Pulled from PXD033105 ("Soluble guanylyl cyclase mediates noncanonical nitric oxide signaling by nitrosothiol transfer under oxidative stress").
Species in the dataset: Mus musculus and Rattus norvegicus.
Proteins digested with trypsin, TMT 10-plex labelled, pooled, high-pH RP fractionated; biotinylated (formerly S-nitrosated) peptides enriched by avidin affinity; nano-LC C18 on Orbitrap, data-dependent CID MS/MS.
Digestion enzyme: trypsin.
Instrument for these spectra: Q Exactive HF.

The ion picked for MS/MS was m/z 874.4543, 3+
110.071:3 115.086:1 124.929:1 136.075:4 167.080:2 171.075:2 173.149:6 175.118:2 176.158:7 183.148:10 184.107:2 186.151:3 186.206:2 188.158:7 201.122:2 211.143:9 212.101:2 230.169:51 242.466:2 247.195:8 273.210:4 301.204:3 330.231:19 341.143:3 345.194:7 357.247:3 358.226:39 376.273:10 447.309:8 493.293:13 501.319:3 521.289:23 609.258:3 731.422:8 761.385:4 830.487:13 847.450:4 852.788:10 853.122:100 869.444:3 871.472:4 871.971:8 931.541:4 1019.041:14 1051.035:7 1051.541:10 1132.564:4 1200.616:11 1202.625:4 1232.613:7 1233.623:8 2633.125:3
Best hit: (tmt)-QYPLVTPNEERNVM(ox)EEAK(tmt), probable
PTMs: a TMT 6/10/11-plex tag on the N-terminus, oxidation on M14 and a TMT 6/10/11-plex tag on K18; Theoretical neutral mass: 2620.3572 Da; Intensity explained: 67%; Bond coverage: 7 of 17; Observed mass: 2620.341 Da
What each peak is:
* 376.273 = y1
* 447.309 = y2
* 1051.035 = y16++
* 1132.564 = y17++
* 358.226 = b1
* 521.289 = b2
* 731.422 = b4
* 830.487 = b5
* 931.541 = b6
* 1019.041 = y16-CH4SO++
* 330.231 = a1
* 493.293 = a2
* 853.122 = precursor-CH4SO+++
* 341.143 = int PNE
* 136.075 = immonium Y
* 230.169 = cleaved tag
* 1051.541 = y16++ M+1